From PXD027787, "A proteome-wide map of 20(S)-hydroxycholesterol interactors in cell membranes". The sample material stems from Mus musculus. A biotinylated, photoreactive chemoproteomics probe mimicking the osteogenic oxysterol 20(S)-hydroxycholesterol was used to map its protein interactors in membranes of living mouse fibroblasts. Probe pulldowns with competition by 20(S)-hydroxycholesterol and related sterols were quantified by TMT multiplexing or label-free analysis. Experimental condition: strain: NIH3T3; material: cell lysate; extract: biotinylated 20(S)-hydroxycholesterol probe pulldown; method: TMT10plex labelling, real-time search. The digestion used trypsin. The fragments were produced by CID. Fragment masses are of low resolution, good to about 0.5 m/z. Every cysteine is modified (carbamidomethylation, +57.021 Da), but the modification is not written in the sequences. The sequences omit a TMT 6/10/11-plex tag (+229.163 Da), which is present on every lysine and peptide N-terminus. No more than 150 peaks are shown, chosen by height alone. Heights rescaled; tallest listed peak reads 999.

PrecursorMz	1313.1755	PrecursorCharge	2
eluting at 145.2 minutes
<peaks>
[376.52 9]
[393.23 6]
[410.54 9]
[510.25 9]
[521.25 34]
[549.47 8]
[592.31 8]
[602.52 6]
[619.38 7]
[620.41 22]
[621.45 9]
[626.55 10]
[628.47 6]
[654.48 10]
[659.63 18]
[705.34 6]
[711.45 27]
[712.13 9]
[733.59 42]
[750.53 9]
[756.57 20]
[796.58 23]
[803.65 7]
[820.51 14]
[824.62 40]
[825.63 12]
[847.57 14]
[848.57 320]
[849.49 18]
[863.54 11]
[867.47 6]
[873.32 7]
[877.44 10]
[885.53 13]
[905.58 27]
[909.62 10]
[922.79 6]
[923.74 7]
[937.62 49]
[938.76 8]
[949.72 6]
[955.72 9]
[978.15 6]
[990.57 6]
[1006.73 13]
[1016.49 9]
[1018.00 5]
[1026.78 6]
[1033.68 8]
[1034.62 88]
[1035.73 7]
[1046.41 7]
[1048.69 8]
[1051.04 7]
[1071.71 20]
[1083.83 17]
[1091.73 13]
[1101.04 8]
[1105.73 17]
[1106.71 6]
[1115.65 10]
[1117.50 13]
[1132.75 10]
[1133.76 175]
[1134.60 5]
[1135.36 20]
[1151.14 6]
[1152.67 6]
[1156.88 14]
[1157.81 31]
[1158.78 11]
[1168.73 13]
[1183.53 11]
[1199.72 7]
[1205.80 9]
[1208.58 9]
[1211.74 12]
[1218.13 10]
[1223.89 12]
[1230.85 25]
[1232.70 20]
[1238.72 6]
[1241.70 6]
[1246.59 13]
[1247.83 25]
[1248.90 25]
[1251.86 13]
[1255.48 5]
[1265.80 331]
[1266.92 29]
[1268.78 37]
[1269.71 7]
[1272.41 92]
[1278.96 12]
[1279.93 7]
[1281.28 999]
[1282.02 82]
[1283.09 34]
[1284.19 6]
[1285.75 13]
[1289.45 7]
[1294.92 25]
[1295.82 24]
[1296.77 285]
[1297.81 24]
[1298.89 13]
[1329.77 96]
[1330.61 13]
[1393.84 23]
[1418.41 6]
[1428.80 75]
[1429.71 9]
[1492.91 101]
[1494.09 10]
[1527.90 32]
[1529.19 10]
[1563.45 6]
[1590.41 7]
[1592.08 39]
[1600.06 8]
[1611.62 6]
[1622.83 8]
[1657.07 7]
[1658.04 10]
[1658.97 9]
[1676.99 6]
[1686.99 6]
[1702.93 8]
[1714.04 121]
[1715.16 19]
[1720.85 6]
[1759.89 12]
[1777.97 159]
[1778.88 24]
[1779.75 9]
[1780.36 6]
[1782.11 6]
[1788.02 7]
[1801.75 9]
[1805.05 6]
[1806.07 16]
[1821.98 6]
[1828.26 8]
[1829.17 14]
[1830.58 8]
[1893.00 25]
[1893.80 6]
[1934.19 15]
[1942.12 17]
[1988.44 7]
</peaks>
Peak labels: [(1329.77, "y12"), (1492.91, "y13"), (1592.08, "y14"), (796.58, "y14²⁺"), (1777.97, "y16"), (1893.00, "y17"), (521.25, "b2"), (620.41, "b3"), (733.59, "b4"), (848.57, "b5"), (905.58, "b6"), (1034.62, "b7"), (1133.76, "b8"), (1296.77, "b9"), (1393.84, "b10"), (1268.78, "a9"), (849.49, "b5+i"), (1035.73, "b7+i"), (1134.60, "b8+i"), (1297.81, "b9+i"), (1330.61, "y12+i"), (1494.09, "y13+i"), (1778.88, "y16+i"), (1893.80, "y17+i")]
Putative peptide: YQVLDGEVYPPSVEQASVLM(ox)R
Confidence: high, 99%
Calculated monoisotopic mass: 2624.3359 Da
Mass error: +0.2 ppm
Intensity explained: 34%
Backbone bonds with an ion: 9 of 20
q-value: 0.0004